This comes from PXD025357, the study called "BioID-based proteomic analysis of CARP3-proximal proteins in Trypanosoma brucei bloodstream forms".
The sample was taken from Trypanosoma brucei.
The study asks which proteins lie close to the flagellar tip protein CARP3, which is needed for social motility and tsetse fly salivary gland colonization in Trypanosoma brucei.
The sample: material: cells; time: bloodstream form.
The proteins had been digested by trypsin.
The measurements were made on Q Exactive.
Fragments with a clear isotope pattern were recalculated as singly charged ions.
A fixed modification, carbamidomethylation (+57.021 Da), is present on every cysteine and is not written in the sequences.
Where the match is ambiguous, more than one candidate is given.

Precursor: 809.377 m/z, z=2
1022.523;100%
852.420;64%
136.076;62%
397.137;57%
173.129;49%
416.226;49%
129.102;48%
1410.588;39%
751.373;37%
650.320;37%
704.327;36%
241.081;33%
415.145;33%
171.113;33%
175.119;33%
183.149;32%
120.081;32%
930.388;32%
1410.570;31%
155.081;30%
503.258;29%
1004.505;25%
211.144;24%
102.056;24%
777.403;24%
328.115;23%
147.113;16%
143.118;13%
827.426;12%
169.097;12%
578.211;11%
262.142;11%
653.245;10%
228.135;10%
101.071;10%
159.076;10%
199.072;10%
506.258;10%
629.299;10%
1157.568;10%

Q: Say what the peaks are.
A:
m/z 175.119: y1
m/z 416.226: y4
m/z 503.258: y5
m/z 650.320: y6
m/z 751.373: y7
m/z 852.420: y8
m/z 1022.523: y10
m/z 653.245: b6
m/z 241.081: b2-H2O
m/z 328.115: b3-H2O
m/z 415.145: b4-H2O
m/z 578.211: b5-H2O
m/z 102.056: a1
m/z 143.118: int(GL-CO)
m/z 171.113: int(GL)
m/z 120.081: imm. F
m/z 136.076: imm. Y

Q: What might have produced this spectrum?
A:
1. (ac)-SESSYGLTTFSPSGR, secure

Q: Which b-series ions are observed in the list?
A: b6.

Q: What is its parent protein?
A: Proteasome subunit alpha type-2 (Q9U793), residues 2 to 16.

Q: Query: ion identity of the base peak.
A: The ion observed at m/z 1022.523 is y10. It represents the last 10 residues (GLTTFSPSGR), charge 1+.